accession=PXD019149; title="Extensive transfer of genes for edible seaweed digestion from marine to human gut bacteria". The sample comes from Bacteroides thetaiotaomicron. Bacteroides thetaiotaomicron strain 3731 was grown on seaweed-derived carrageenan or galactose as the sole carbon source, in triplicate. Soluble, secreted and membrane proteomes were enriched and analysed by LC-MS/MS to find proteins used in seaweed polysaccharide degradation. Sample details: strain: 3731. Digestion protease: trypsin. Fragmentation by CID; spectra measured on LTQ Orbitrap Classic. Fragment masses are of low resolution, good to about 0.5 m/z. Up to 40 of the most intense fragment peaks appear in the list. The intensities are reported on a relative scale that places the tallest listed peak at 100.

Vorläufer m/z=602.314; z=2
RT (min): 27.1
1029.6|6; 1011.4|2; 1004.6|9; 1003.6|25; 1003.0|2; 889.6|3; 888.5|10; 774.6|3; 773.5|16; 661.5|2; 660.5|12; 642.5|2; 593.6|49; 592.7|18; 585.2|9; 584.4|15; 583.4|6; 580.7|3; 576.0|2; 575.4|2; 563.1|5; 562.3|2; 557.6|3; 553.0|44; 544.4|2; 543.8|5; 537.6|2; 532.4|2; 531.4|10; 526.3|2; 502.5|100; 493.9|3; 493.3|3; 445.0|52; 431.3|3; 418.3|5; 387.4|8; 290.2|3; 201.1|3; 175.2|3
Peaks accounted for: 175.2 (y1), 290.2 (y2), 418.3 (y3), 531.4 (y4), 660.5 (y5), 773.5 (y6), 387.4 (y6++), 888.5 (y7), 445.0 (y7++), 1003.6 (y8), 502.5 (y8++), 553.0 (y9++), 201.1 (b2), 431.3 (b4), 544.4 (b5), 1029.6 (b9), 642.5 (y5-H2O), 526.3 (b5-H2O), 593.6 (p-H2O++), 532.4 (y4 13C), 661.5 (y5 13C), 774.6 (y6 13C), 889.6 (y7 13C), 1004.6 (y8 13C)
Interpretation: VTN(deam)DIELKDR [0.99]
Mods: deamidation on N3
Calculated mass: 1202.6143 Da
Intensity explained: 82%
Bonds covered: 9 of 9
Stretches of unproven order: none